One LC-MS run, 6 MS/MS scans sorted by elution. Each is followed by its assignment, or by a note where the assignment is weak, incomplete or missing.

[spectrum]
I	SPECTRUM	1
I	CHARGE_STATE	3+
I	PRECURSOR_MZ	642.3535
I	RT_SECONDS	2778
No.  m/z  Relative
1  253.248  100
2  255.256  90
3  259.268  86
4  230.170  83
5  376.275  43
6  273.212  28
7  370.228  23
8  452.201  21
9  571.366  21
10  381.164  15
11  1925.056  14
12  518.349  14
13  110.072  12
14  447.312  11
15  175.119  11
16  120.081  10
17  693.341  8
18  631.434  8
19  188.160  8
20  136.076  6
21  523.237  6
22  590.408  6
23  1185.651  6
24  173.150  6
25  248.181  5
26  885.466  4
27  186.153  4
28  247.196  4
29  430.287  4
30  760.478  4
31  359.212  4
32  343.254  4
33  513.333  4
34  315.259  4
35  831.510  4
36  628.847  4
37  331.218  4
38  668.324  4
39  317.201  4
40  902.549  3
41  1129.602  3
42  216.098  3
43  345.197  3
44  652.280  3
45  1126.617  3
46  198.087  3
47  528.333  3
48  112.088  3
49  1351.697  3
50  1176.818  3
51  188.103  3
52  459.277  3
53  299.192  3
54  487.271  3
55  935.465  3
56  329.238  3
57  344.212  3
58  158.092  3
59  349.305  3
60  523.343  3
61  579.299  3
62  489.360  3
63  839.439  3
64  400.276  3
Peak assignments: 376.275: y1, 489.360: y2, 590.408: y3, 345.197: b1, 579.299: b3, 693.341: b4, 935.465: b6, 668.324: b9 2+, 344.212: y4-H2O 2+, 317.201: a1, 112.088: R-NH3 immonium, 120.081: F immonium, 230.170: whole tag
Plausible peptides:
1. [TMT6plex]-N[Deamidated]SFNLEREDTIK[TMT6plex] - 65%
Observed mass: 1924.039 Da

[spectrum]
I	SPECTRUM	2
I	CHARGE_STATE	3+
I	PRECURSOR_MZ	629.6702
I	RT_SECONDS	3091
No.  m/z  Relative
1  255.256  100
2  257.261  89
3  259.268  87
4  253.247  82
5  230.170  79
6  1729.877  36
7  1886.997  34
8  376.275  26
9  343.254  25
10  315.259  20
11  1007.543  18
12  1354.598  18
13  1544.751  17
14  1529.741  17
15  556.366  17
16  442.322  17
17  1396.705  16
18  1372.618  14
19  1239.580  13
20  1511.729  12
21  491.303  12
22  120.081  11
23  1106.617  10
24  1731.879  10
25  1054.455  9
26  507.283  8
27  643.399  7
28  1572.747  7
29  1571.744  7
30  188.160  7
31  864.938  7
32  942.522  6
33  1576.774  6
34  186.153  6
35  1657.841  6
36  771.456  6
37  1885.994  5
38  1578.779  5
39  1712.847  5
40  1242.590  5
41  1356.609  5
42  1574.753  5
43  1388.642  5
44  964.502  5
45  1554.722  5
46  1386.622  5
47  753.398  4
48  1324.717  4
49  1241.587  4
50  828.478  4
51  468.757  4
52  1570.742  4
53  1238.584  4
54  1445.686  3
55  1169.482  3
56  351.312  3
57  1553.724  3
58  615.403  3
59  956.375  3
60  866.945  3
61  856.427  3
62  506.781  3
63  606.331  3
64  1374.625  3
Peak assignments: -
Plausible peptides: unidentified
Observed mass: 1885.989 Da

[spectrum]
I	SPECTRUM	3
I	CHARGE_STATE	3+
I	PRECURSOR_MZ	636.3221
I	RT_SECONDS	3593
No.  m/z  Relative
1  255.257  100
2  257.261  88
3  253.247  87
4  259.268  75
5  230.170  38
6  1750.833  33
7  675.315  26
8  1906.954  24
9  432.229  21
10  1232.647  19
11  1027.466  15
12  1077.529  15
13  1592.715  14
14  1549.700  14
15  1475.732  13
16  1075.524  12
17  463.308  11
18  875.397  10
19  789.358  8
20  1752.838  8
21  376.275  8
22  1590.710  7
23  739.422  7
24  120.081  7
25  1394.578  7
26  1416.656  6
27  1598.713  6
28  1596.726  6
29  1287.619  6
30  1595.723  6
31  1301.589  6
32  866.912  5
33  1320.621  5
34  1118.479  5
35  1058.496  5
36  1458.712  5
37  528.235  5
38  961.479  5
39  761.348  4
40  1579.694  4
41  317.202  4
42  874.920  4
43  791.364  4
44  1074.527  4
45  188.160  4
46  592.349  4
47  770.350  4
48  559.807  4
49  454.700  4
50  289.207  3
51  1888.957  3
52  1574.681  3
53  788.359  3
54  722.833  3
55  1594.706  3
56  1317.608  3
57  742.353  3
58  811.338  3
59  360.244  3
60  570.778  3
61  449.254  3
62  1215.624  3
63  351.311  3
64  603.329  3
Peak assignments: -
Plausible peptides: unknown
Observed mass: 1905.944 Da

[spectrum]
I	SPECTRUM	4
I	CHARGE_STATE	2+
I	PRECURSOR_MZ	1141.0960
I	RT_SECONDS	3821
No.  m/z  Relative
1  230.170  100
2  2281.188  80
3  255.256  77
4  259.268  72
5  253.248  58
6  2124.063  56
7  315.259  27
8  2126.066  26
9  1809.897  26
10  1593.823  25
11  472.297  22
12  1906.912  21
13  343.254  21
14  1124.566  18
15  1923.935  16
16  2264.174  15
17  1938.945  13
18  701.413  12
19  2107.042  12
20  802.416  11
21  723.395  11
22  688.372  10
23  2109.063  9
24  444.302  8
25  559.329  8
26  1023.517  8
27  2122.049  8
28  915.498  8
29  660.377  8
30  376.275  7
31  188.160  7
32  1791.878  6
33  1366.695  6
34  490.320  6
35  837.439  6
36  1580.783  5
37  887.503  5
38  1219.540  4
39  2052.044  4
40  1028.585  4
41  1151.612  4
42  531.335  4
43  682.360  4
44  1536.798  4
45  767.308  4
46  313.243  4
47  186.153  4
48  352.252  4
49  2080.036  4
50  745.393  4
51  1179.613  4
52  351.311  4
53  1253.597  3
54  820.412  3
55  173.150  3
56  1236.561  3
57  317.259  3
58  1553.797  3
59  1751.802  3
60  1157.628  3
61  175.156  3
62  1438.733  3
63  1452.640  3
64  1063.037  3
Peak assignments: -
Plausible peptides: unidentified
Observed mass: 2280.177 Da

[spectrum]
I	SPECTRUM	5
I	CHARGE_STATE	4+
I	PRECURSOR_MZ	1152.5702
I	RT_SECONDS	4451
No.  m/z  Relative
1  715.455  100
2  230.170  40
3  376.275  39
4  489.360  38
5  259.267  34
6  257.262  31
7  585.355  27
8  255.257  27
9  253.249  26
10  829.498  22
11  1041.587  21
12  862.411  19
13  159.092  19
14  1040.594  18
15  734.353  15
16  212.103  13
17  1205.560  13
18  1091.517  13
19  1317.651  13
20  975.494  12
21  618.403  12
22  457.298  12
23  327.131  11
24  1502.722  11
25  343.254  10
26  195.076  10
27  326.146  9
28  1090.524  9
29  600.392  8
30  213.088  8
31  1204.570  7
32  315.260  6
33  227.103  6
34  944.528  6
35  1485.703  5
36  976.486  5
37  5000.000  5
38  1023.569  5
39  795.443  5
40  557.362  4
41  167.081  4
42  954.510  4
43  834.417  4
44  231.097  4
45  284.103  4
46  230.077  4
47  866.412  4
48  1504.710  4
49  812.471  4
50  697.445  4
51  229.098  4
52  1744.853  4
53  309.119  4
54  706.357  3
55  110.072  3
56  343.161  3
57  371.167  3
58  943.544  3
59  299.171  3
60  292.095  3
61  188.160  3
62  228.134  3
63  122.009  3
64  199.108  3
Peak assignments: 376.275: y1, 489.360: y2, 618.403: y3, 715.455: y4, 829.498: y5, 944.528: y6, 1041.587: y7, 343.254: b1, 457.298: b2, 585.355: b3, 734.353: b4, 862.411: b5, 975.494: b6, 1090.524: b7, 1204.570: b8, 1317.651: b9, 1502.722: b11, 1744.853: b13, 600.392: y3-H2O, 697.445: y4-H2O, 812.471: y5-NH3, 1023.569: y7-H2O, 1485.703: b11-NH3, 315.260: a1, 557.362: a3, 706.357: a4, 834.417: a5, 199.108: internal-EP-CO, 212.103: internal-NP, 213.088: internal-PD, 227.103: internal-EP, 228.134: internal-NI, 230.077: internal-DN, 231.097: internal-TE, 299.171: internal-INA, 327.131: internal-NPN[+0.9840], 343.161: internal-LDN, 110.072: H immonium, 159.092: W immonium, 230.170: whole tag
Plausible peptides:
1. [+229.1629]-LNQC[+45.9877]QLDNINALEPDHRVESEAGLTETWNPN[+0.9840]NPELK[+229.1629] - 30%
2. [+229.1629]-LNQC[+45.9877]QLDNINALEPDHRVESEAGLTETWN[+0.9840]PNNPELK[+229.1629] - 30%
3. [+229.1629]-LNQC[+45.9877]QLDNINALEPDHRVESEAGLTETWNPNNPELK[+229.1629] at M+1 - 15%
4. [+229.1629]-LNQC[+45.9877]QLDNINALEPDHR[+0.9840]VESEAGLTETWNPNNPELK[+229.1629] - 5%
Observed mass: 4606.252 Da

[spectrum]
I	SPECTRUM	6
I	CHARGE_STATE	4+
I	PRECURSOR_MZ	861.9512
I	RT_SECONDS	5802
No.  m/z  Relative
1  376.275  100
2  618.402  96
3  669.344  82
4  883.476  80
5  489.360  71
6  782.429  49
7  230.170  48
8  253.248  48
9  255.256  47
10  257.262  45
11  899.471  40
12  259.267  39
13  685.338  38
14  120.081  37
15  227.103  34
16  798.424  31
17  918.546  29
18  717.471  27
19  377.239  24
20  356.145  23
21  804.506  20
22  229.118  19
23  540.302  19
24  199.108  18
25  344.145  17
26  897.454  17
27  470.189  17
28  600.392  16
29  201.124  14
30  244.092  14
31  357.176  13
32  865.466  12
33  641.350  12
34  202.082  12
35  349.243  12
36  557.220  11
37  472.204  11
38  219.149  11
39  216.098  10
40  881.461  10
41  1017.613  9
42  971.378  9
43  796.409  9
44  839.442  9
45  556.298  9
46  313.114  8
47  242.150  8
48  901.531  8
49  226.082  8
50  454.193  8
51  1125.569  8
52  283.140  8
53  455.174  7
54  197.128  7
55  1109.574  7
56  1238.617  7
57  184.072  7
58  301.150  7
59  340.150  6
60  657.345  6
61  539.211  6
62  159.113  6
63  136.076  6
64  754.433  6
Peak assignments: 376.275: y1, 489.360: y2, 618.402: y3, 717.471: y4, 804.506: y5, 918.546: y6, 1017.613: y7, 377.239: b1, 540.302: b2, 669.344: b3, 782.429: b4, 883.476: b5, 1125.569: b7, 600.392: y3-H2O, 865.466: b5-H2O, 349.243: a1, 641.350: a3, 754.433: a4, 184.072: internal-NS-H2O, 201.124: internal-DL-CO, 202.082: internal-NS, 216.098: internal-SQ, 226.082: internal-EN-H2O, 229.118: internal-DL, 242.150: internal-QL, 244.092: internal-EN, 283.140: internal-VNS-H2O, 301.150: internal-VNS, 344.145: internal-TP[Oxidation]E, 357.176: internal-LQD, 472.204: internal-QDLD, 120.081: F immonium, 136.076: Y immonium, 230.170: whole tag
Plausible peptides:
1. [TMT6plex]-FYEITP[Oxidation]EENSQLQDLDIFVNSVEIK[TMT6plex] - 30%
Observed mass: 3443.776 Da

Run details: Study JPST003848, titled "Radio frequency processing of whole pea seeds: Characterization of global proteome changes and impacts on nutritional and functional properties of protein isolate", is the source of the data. The sample material stems from Lathyrus oleraceus subsp. oleraceus. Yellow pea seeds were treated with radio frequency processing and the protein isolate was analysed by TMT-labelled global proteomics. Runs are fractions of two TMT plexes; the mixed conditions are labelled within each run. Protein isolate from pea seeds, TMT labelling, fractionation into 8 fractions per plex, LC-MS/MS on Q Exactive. Conditions of this sample: material: seed protein isolate. Digest: trypsin. The data come from Q Exactive.